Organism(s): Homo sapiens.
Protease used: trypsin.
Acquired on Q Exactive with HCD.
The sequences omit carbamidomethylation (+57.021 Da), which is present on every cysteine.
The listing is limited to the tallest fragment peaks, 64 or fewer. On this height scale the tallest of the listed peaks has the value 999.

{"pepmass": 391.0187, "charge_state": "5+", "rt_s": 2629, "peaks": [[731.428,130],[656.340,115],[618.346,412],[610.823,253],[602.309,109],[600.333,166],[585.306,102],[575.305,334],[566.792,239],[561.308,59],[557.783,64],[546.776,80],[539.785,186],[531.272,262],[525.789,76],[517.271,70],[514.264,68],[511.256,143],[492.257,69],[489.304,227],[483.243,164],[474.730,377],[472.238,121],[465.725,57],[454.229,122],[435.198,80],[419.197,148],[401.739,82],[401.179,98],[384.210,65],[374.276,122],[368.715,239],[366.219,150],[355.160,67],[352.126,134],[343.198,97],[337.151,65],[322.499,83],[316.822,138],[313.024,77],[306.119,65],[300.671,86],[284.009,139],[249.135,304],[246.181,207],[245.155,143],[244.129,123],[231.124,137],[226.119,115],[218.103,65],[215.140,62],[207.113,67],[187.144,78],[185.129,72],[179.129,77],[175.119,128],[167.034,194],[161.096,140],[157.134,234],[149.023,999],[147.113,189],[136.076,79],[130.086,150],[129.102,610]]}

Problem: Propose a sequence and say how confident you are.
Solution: KHEGLERDLAALEDKVK (0.99)

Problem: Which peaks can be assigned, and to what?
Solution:
129.10: y1-H2O
618.35: y5
474.73: b8-NH3++
575.31: b10++
249.14: b2-NH3
531.27: b9-NH3++
610.82: b11++
566.79: b10-NH3++
157.13: int(LA-CO)
489.30: y4
246.18: y2
147.11: y1
539.79: b9++
600.33: y5-H2O
483.24: b8++
130.09: y1-NH3
366.22: y6++
245.16: y4++
731.43: y6
244.13: int(DK)
374.28: y3
472.24: int(EDKV)
602.31: b11-NH3++
401.18: int(ERD)
343.20: int(DKV)
300.67: y5-H2O++
322.50: b8+++
401.74: y7++
435.20: b4-NH3
179.13: y3-NH3++
185.13: int(LA)
514.26: int(LERD)
218.10: b4-NH3++

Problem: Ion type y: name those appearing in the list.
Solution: y1, y2, y3, y4, y5, y6 and y7.